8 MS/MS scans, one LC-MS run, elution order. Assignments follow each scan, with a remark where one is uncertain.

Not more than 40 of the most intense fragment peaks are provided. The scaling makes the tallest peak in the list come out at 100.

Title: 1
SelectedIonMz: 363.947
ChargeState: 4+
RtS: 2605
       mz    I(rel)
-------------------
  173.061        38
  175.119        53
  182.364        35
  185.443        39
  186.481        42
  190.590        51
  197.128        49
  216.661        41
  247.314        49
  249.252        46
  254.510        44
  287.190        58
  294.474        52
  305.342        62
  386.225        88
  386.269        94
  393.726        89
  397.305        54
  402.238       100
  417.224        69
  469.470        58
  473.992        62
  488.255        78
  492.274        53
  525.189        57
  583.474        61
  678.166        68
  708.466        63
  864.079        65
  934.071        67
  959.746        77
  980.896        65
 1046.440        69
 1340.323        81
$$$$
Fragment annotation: -
Likeliest peptide: unknown

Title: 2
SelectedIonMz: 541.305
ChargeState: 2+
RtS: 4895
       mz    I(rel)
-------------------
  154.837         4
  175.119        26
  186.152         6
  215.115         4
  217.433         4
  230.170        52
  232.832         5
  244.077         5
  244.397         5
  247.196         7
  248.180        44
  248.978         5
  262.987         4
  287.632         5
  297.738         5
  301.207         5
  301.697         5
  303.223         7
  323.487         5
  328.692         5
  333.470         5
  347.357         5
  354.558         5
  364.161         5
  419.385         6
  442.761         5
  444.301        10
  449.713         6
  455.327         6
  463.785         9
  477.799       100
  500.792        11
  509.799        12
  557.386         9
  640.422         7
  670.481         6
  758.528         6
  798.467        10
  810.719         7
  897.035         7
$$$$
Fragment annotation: -
Likeliest peptide: unknown

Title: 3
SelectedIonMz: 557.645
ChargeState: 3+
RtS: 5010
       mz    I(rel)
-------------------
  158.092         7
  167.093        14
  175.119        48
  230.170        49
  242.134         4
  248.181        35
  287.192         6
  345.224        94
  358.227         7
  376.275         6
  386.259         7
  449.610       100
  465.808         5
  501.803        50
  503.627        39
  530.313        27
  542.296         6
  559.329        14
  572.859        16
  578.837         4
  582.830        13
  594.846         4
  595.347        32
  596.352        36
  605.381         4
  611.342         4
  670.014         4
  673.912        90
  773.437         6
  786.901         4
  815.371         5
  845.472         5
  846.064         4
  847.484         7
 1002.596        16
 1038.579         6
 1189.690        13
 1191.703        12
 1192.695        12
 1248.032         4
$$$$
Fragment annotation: -
Likeliest peptide: not identified

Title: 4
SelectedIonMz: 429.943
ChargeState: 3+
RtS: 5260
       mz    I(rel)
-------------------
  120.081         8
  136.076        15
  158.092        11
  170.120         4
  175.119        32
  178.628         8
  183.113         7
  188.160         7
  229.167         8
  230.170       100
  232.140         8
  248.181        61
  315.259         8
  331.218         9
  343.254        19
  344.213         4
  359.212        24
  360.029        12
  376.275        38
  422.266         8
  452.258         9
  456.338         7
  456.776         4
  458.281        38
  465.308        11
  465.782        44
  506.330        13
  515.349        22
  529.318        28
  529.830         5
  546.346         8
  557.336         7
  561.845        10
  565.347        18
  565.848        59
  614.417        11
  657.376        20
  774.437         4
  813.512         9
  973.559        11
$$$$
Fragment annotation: whole tag 230.170 | a1 331.218 | b1 359.212 | y1 376.275 | b6++ 456.776 | b2 458.281 | y6++ 465.308 | y2-NH3 515.349 | b3 529.318 | y3-NH3 614.417 | b4 657.376 | y5-NH3 813.512
Likeliest peptide: [TMT6plex]-EVAQVRK[TMT6plex]
Estimated probability: 80%
Next best: none close

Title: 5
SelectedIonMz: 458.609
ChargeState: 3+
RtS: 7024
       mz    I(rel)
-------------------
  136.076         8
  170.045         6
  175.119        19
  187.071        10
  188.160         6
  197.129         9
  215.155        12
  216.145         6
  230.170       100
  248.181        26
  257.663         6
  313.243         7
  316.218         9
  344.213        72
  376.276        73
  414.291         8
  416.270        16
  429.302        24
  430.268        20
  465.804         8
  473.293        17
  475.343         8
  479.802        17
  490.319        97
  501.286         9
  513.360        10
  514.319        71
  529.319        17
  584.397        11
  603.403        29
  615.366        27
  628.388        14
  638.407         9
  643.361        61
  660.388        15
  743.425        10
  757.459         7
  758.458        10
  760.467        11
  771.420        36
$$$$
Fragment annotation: internal GE 187.071 | whole tag 230.170 | a1 316.218 | b1 344.213 | y1 376.276 | a2 429.302 | y2-NH3 473.293 | y2 490.319 | b3 514.319 | y3 603.403 | a4 615.366 | b4 643.361 | a5 743.425 | b5 771.420
Likeliest peptide: [TMT6plex]-NIGEQLNK[TMT6plex]
Estimated probability: 95%
Next best: none close

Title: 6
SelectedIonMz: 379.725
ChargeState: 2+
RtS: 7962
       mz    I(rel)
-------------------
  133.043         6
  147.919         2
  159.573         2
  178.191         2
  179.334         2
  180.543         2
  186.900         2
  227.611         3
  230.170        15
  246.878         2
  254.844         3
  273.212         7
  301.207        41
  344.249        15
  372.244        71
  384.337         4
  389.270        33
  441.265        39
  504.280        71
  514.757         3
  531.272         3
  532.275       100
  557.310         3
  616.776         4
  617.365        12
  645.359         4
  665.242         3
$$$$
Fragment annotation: -
Likeliest peptide: no confident match

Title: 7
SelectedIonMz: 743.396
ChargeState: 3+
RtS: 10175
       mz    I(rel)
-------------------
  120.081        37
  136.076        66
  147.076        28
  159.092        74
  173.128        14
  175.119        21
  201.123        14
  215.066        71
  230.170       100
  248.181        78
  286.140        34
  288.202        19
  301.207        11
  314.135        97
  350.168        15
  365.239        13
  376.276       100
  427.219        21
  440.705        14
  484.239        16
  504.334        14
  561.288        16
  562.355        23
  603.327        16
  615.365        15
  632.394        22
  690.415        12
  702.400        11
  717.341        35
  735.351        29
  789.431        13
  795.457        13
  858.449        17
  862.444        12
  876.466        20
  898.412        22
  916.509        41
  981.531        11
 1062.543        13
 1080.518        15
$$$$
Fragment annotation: -
Likeliest peptide: unknown

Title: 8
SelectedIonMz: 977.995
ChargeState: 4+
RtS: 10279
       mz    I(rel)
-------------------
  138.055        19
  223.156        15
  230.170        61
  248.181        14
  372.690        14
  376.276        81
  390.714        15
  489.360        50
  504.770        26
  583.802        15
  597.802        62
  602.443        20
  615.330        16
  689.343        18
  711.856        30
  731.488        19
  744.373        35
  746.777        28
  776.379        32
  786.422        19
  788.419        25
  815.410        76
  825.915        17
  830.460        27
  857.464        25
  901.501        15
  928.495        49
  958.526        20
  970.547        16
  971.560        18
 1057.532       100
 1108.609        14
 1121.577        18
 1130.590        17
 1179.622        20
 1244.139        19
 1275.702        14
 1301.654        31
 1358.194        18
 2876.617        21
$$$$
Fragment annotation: -
Likeliest peptide: no confident match

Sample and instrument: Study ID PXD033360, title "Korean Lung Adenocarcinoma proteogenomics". Biological source: Homo sapiens. Sample conditions: material: lung tissue; clinical group: never-smoker lung adenocarcinoma without EGFR or ALK alteration; extract: tryptic peptides, high-pH reversed-phase fraction, global proteome; fraction: 22. Proteolytic enzyme: trypsin. Setup: Q Exactive, HCD.